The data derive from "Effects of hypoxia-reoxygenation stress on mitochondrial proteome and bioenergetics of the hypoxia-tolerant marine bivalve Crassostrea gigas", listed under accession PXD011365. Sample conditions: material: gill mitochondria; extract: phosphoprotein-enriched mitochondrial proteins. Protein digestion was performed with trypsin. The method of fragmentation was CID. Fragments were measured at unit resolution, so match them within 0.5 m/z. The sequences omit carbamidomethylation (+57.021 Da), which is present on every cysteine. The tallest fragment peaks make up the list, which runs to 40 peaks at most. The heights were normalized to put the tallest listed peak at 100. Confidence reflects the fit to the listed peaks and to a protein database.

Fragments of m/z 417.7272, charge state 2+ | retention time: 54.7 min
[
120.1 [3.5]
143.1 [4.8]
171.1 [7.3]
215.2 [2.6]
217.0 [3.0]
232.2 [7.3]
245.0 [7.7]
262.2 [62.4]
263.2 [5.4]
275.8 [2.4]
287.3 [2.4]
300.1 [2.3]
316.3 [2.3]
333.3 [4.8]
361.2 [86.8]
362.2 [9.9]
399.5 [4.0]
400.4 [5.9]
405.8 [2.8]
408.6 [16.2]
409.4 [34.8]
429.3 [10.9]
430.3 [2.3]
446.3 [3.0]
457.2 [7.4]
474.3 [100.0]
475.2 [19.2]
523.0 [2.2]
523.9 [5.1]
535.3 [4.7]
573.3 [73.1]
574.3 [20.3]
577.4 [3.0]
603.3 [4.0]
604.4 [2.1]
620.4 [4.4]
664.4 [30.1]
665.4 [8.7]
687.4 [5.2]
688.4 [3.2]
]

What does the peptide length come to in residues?
Number of residues: 7.

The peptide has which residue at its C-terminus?
Arginine, R.

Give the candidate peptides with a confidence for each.
- FNVIEGR | 95%

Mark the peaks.
232.2	y2
474.3	y4
573.3	y5
687.4	y6
262.2	b2
603.3	b5
215.2	y2-NH3
245.0	b2-NH3
333.3	a3
446.3	a4
361.2	y3 or b3
408.6	parent-H2O++
475.2	y4 isotope
574.3	y5 isotope

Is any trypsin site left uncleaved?
Missed sites: 0.

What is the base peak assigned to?
Assignment for m/z 474.3: y4, i.e. the last 4 residues (IEGR), charge 1+.

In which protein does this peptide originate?
FERM domain-containing protein 8 (CGI_10013978, K1QL55), residues 154 to 160; number of other genes with the same peptide: 2.

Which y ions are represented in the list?
y2, y4, y5 and y6.